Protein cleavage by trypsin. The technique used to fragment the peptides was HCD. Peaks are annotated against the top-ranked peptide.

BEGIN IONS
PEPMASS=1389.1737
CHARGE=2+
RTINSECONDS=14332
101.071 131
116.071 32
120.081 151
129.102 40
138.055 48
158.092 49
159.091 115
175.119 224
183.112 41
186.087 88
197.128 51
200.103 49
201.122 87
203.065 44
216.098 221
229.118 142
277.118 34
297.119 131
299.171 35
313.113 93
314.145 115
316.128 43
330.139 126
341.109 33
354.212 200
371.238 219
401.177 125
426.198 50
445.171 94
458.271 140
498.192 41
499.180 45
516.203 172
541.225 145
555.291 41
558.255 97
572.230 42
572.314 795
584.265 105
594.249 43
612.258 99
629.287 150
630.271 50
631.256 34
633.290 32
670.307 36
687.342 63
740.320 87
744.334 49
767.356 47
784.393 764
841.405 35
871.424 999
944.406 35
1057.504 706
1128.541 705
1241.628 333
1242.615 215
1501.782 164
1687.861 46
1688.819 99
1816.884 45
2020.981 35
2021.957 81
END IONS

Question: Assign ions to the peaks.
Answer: 101.071 Q immonium; 120.081 F immonium; 158.092 y1-NH3; 159.091 W immonium; 175.119 y1; 186.087 int(NA); 197.128 int(PV); 200.103 int(AQ); 201.122 a2; 203.065 int(DS); 216.098 int(SQ); 229.118 b2; 277.118 int(FE); 314.145 int(QNA); 316.128 int(EW); 330.139 int(SQN); 354.212 y3-NH3; 371.238 y3; 401.177 int(SQNA); 426.198 b4-H2O; 458.271 y4; 541.225 b5-NH3; 555.291 y5-NH3; 558.255 b5; 572.314 y5; 612.258 b6-NH3; 629.287 b6; 670.307 y6-NH3; 687.342 y6; 740.320 b7-NH3; 784.393 y7; 871.424 y8; 944.406 b9-NH3; 1057.504 y9; 1128.541 y10; 1241.628 y11; 1501.782 y13; 1687.861 y14; 1816.884 y15; 2020.981 y17

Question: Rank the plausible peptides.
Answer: LDSQNAQGFEWLFLAWSPDNSPVR
Posterior probability: 99%

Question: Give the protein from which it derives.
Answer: Twinfilin-2 (TWF2, Q6IBS0), residues 73 to 96.

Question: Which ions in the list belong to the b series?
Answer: b2, b5 and b6.

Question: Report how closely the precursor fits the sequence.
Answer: m/z calculated: 1389.1695. Resulting error: +3.0 ppm.

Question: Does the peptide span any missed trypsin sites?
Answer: Count: 0.